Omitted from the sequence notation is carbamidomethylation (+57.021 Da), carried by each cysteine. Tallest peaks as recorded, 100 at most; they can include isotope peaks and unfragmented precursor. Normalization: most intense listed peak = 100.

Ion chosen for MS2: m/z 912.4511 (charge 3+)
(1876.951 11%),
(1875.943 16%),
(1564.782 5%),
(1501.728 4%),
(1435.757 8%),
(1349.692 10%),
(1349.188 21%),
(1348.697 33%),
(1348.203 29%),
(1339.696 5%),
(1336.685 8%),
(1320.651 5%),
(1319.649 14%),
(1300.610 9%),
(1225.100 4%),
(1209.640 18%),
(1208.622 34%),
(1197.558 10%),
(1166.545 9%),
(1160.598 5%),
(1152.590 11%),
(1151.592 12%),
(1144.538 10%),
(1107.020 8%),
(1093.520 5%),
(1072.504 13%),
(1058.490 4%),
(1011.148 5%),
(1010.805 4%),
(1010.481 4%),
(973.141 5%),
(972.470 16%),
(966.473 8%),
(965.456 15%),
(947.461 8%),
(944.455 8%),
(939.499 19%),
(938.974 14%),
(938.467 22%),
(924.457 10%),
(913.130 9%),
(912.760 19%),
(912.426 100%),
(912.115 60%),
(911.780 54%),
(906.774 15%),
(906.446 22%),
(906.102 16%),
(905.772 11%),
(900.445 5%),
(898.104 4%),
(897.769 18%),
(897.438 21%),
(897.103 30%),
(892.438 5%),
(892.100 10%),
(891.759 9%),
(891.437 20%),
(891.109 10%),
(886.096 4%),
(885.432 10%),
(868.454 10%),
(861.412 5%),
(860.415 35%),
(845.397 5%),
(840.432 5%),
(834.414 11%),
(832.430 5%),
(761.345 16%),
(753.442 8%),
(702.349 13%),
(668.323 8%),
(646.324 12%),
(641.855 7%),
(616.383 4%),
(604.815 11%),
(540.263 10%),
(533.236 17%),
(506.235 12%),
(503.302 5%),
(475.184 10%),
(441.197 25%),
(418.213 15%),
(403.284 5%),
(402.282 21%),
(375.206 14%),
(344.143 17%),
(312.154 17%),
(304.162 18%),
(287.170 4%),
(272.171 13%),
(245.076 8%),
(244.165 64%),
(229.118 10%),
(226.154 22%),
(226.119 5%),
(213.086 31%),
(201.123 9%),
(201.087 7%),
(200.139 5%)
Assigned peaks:
| m/z | ion |
|---|---|
| 244.165 | y(2) |
| 375.206 | y(3) |
| 503.302 | y(4) |
| 616.383 | y(5) |
| 753.442 | y(6) |
| 1151.592 | y(9) |
| 1208.622 | y(10) |
| 604.815 | y(10)(2+) |
| 1336.685 | y(11) |
| 1435.757 | y(12) |
| 1564.782 | y(13) |
| 832.430 | y(14)(2+) |
| 1875.943 | y(16) |
| 938.467 | y(16)(2+) |
| 1225.100 | y(21)(2+) |
| 287.170 | b(3) |
| 418.213 | b(4) |
| 533.236 | b(5) |
| 646.324 | b(6) |
| 761.345 | b(7) |
| 860.415 | b(8) |
| 1072.504 | b(10) |
| 1300.610 | b(12) |
| 226.154 | y(2)-H2O |
| 1319.649 | y(11)-NH3 |
| 312.154 | internal-DVP |
| 344.143 | internal-DID |
| 441.197 | internal-PDVE |
| 475.184 | internal-MDID |
| 540.263 | internal-PDVEV |
| 668.323 | internal-PDVEVQ |
| 861.412 | b(8) isotope |
| 938.974 | y(16)(2+) isotope |
| 1152.590 | y(9) isotope |
| 1320.651 | y(11)-NH3 isotope |
| 1876.951 | y(16) isotope |
Candidate sequences:
1. SAKMDIDVPDVEVQGPDWHLKMPK, probability 0.99
Mods: none
Molecular formula: C121H191N31O37S2
Theoretical neutral mass: 2734.3459 Da
Intensity explained: 36%
Protein match: Neuroblast differentiation-associated protein AHNAK (AHNAK, Q09666)
Position in protein: 856-879
Taxon: Homo sapiens
Observed mass: 2734.331 Da

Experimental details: The specimen is from Homo sapiens. Sample conditions: clinical group: rheumatoid arthritis; material: CD14+ monocytes; method: LC-MS/MS Q Exactive. Enzymatic digestion was performed using trypsin. Fragmentation method: HCD.